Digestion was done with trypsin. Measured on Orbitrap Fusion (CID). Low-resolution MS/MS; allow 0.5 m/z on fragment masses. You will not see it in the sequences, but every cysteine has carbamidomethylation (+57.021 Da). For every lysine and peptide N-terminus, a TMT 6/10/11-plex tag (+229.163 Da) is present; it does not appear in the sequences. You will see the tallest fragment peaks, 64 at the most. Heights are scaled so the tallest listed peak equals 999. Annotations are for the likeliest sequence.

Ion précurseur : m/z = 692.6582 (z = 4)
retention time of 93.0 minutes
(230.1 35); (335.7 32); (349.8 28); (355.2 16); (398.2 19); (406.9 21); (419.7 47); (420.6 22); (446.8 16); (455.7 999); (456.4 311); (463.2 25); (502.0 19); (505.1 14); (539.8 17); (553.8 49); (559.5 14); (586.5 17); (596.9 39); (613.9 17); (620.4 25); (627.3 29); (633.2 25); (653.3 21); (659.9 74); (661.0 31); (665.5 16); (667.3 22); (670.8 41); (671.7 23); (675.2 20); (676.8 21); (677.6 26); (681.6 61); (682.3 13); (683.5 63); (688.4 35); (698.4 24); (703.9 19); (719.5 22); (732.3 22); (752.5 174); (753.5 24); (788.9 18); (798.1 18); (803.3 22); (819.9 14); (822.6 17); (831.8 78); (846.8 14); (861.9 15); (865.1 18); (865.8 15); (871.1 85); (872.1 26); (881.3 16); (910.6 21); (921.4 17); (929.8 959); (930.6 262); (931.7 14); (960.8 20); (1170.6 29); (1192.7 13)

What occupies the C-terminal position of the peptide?
Lysine (K).

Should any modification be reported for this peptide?
Nope.

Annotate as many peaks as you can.
349.8 = b4^2, 455.7 = b6^2, 463.2 = y2, 553.8 = b8^2, 596.9 = y6^2, 698.4 = b4, 752.5 = y9^2, 803.3 = y10^2, 831.8 = y11^2, 910.6 = b6, 929.8 = y13^2

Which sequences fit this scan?
1) RSPQPDPVGTPTIFKPQSK - 0.99

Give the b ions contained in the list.
b4, b6 and b8.

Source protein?
Proliferation marker protein Ki-67 (MKI67, P46013), residues 2222 to 2240.